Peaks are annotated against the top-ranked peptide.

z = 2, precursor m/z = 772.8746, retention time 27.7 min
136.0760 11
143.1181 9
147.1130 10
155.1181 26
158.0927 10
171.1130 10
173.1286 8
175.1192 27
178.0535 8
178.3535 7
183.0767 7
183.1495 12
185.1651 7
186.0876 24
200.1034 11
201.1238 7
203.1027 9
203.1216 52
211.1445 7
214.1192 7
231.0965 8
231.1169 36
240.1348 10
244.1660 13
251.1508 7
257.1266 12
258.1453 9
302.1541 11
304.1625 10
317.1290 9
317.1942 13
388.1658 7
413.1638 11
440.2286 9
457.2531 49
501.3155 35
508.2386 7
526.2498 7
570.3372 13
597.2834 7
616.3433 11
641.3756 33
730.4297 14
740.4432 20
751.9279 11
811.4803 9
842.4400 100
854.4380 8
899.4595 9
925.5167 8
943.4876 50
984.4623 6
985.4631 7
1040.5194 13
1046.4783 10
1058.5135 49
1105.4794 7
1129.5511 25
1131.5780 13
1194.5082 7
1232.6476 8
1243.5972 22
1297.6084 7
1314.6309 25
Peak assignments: 158.09: y1-17 | 175.12: y1 | 186.09: int. AN | 203.12: a2 | 231.12: b2 | 257.13: int. ANA | 302.15: b3 | 317.13: int. MAN | 317.19: y3 | 388.17: int. MANA | 501.32: y5 | 526.25: int. PEDAI | 616.34: y6 | 842.44: y8 | 943.49: y9 | 1058.51: y10 | 1129.55: y11 | 1243.60: y12 | 1297.61: y13-17 | 1314.63: y13
Proposed peptides: {"VMANADTPEDAIAAR": "firm, 99%"}
Mods: none
Calculated mass: 1543.7301 Da
Mass error: +3.0 ppm
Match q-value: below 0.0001
Measured neutral mass: 1543.735 Da
Residues the ladder does not order: V1-M2, P8-E9, A11-I12

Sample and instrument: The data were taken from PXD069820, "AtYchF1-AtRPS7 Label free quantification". Species sampled: Arabidopsis thaliana. Digested with trypsin. Measured on Orbitrap Fusion Lumos (HCD).